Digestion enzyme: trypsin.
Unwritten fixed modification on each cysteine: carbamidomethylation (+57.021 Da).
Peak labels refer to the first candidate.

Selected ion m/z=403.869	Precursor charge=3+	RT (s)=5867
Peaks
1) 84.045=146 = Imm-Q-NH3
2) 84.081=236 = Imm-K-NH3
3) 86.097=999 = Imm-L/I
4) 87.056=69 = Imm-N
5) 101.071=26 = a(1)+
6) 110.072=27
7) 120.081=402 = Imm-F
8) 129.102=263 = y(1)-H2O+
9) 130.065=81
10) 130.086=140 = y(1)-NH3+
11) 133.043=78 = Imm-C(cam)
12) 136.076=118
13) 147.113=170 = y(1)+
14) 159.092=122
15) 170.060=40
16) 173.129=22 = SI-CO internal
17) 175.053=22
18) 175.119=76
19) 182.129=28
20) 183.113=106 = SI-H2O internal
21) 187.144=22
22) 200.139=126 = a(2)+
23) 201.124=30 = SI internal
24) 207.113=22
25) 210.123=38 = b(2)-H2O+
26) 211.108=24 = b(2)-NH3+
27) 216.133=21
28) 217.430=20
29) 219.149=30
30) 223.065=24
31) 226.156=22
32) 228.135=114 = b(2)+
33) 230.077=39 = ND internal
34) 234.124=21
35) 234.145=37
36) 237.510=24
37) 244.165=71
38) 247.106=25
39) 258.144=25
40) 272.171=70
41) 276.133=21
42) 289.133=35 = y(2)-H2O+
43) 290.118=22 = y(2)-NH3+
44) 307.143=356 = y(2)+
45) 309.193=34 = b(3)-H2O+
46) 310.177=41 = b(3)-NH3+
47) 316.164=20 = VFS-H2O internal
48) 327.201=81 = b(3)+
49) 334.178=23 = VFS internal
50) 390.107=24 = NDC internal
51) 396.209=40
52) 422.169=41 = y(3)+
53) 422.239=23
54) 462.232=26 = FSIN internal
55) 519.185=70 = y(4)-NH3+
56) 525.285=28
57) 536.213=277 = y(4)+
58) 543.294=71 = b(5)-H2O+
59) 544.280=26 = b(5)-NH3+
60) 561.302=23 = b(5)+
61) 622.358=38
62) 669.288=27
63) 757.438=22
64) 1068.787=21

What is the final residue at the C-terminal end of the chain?
K = lysine.

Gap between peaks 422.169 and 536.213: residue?
Here the gap is 114.044, a match for asparagine (N) with its residue mass of 114.043.

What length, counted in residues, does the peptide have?
A total of 10 residues.

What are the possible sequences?
QVVFSINDCK
Estimated confidence: very strong, 99%

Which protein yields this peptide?
Pyridine nucleotide-disulfide oxidoreductase (B0X56_04635, A0ABD6QWW5, Helicobacter pylori), residues 151 to 160; it is shared, with other genes numbering 37.

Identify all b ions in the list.
b2, b3 and b5.